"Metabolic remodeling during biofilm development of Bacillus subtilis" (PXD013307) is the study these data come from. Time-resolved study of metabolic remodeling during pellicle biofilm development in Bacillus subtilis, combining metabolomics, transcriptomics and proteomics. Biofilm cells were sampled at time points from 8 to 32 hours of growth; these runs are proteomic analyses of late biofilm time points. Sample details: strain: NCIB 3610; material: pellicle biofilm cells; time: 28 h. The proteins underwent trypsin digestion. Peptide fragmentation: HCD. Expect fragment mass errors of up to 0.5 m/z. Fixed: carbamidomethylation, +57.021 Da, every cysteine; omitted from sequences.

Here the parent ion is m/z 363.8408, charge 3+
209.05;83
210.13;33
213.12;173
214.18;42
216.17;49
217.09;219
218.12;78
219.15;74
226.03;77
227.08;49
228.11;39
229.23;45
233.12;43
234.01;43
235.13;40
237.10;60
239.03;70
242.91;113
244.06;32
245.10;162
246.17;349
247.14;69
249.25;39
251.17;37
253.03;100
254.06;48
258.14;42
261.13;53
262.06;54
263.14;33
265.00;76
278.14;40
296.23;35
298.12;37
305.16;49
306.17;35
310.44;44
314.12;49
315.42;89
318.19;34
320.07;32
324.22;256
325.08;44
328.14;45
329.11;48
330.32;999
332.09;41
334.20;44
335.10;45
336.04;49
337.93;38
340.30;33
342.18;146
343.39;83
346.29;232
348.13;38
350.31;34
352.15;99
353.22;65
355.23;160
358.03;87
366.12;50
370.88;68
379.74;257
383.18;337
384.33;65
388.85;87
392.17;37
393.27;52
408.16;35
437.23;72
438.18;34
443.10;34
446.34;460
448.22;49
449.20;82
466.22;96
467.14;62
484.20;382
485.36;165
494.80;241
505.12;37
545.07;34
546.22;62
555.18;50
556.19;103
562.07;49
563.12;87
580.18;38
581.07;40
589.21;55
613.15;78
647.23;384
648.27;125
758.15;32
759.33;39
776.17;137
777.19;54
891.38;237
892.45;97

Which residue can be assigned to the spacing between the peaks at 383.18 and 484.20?
Subtraction gives 101.02, which matches the residue mass of threonine (T) (101.05).

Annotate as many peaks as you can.
213.12: b4-H2O(2+)
242.91: y4(2+)
246.17: y2
314.12: b3
324.22: y5(2+)
330.32: y8(3+)
358.03: precursor-H2O(3+)
379.74: y6-H2O(2+)
383.18: y3
384.33: y3 isotope
388.85: y6(2+)
443.10: b4
446.34: y7(2+)
449.20: b8-H2O(2+)
466.22: y4-H2O
484.20: y4
485.36: y4 isotope
494.80: y8(2+)
647.23: y5
648.27: y5 isotope
891.38: y7
892.45: y7 isotope

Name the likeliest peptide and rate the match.
TPDEYTHAR
Reliability: very likely, 90%

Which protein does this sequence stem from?
Guanosine import ATP-binding protein NupO (nupO, O05253), residues 392 to 400.

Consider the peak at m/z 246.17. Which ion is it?
m/z: 246.17 | Ion: y2 | Description: the last 2 residues (AR), charge 1+

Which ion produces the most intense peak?
m/z 330.32 represents y8(3+), namely the last 8 residues (PDEYTHAR), charge 3+.

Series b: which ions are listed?
b3 and b4.